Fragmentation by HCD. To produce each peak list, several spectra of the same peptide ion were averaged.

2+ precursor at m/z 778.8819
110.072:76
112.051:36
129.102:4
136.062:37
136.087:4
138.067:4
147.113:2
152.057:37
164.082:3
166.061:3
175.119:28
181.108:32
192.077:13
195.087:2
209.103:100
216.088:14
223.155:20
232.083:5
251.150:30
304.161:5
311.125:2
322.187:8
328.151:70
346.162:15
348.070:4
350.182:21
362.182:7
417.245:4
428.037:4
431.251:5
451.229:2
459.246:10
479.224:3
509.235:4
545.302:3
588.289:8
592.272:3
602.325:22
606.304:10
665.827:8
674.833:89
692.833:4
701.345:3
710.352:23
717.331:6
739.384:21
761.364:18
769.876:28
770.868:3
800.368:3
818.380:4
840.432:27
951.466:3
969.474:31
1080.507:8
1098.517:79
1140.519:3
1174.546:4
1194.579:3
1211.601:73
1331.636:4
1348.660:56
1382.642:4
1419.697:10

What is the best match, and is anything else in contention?
HAHLEETHGQIER
Probability correct: 99%
Next best: none close

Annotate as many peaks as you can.
b2 209.103
y11^2+ 674.833
y9 1098.517
immonium H 110.072
y10 1211.601
b3-H2O 328.151
y11 1348.660
a2 181.108
y8 969.474
HL internal 251.150
y1 175.119
precursor-H2O^2+ 769.876
y7 840.432
y12^2+ 710.352
y5 602.325
y6 739.384
HL-CO internal 223.155
b3 346.162
b4 459.246
y10^2+ 606.304
y12 1419.697
y11-H2O^2+ 665.827
b5 588.289
y9-H2O 1080.507
AHL internal 322.187
b6 717.331
y2 304.161
a4 431.251
HLEE internal 509.235
b7 818.380
y11-NH3 1331.636
y3 417.245
b12 1382.642
y10-NH3 1194.579
y4 545.302
y8-H2O 951.466
b7-H2O 800.368
b10 1140.519
y12-H2O^2+ 701.345
AHLE internal 451.229
HG internal 195.087

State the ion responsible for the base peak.
Ion: b2. m/z: 209.103. Corresponds to the first 2 residues (HA), charge 1+.

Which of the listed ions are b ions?
b2, b3, b4, b5, b6, b7, b10 and b12.

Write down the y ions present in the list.
y1, y2, y3, y4, y5, y6, y7, y8, y9, y10, y11 and y12.

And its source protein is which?
Protein YciF (yciF, P21362), residues 45 to 57.